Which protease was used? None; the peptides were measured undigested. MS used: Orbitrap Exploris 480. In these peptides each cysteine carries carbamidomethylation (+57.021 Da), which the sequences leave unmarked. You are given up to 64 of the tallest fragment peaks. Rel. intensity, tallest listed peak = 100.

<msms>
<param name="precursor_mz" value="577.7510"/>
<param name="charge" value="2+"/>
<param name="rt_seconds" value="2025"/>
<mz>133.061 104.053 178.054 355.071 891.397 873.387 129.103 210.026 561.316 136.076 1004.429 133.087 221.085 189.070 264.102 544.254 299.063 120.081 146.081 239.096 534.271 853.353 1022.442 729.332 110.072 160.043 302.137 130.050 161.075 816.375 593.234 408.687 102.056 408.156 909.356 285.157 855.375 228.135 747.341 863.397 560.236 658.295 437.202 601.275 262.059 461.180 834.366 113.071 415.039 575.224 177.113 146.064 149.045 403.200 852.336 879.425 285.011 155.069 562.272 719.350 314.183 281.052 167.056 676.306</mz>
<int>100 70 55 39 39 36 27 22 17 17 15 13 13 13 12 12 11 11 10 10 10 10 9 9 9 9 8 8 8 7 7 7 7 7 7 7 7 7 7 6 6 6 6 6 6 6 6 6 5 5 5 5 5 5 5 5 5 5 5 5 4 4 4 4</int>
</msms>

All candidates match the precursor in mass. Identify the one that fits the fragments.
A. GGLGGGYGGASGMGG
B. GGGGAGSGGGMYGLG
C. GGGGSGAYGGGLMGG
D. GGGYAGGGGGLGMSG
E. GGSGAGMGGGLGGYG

Answer: A (GGLGGGYGGASGMGG). How many b and y ions match? 10 for A, 2 for B, 4 for C, 0 for D and 1 for E.

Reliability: 99%
Ion assignments:
Imm-M	104.053
y2+	133.061
Imm-Y	136.076
internal-GM-CO	161.075
internal-GM	189.070
b3+	228.135
y3+	264.102
b4+	285.157
y5+	408.156
y6-H2O+	461.180
b7-H2O+	544.254
y8-H2O+	575.224
y8+	593.234
b8-H2O+	601.275
b9-H2O+	658.295
b9+	676.306
a10+	719.350
b10-H2O+	729.332
b10+	747.341
b11-H2O+	816.375
y11-H2O+	852.336
b12-H2O+	873.387
b12+	891.397
y12-H2O+	909.356
b13-H2O+	1004.429
b13+	1022.442